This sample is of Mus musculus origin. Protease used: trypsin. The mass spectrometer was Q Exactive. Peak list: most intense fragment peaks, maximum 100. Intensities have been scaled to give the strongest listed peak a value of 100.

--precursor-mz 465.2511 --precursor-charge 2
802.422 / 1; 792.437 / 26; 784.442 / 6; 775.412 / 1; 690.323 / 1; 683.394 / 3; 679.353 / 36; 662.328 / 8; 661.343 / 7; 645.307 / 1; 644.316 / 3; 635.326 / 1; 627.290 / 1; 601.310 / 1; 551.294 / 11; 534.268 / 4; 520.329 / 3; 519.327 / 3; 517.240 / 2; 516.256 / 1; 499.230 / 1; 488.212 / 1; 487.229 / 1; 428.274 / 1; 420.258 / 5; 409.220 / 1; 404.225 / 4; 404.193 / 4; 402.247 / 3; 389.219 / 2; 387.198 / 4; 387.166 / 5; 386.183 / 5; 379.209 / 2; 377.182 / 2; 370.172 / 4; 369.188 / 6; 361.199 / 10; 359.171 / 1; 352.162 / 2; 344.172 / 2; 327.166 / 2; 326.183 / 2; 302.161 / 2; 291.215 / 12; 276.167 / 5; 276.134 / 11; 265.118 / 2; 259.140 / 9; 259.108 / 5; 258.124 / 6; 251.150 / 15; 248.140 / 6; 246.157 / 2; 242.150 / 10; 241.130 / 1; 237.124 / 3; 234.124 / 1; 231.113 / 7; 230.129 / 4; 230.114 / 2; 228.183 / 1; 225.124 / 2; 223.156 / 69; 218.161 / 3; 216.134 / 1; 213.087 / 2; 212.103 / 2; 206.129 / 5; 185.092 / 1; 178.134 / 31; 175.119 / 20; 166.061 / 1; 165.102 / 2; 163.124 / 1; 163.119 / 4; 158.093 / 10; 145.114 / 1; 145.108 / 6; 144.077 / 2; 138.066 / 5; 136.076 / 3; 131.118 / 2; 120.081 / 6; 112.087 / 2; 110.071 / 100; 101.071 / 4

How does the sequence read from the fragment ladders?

Precursor neutral mass is 928.488 Da (m/z 465.2511, charge state 2+).

y series from the C-terminal end, starting value H2O + H+ (19.018):
y1 175.119: +156.101 = R
y2 276.167: +101.048 = T
y3 404.225: +128.058 = Q
y4 551.294: +147.069 = F
y5 679.353: +128.059 = Q
y6 792.437: +113.084 = L/I
Interval from the last y ion to the full peptide (MH+): 137.06 = H

b series, N-terminal residue first, counted from a proton (1.007):
b2 251.150: +250.143 = a gap consistent with H + L/I
b3 379.209: +128.059 = Q

Match = HIQFQTR, mass (calc.) = 928.488 Da. Telling L from I takes more than these masses.

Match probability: 99%
Assigned peaks:
101.071 → immonium Q
110.071 → immonium H
112.087 → immonium R-17
120.081 → immonium F
158.093 → y1-17
175.119 → y1
212.103 → internal QT-18
223.156 → a2
230.114 → internal QT
242.150 → internal IQ
248.140 → internal QF-28
251.150 → b2
259.140 → y2-17
276.134 → internal QF
276.167 → y2
359.171 → internal FQT-18
361.199 → b3-18
369.188 → b6-18(2+)
377.182 → internal FQT
379.209 → b3
387.198 → y3-17
389.219 → internal IQF
404.193 → internal QFQ
404.225 → y3
534.268 → y4-17
551.294 → y4
661.343 → y5-18
662.328 → y5-17
679.353 → y5
775.412 → y6-17
792.437 → y6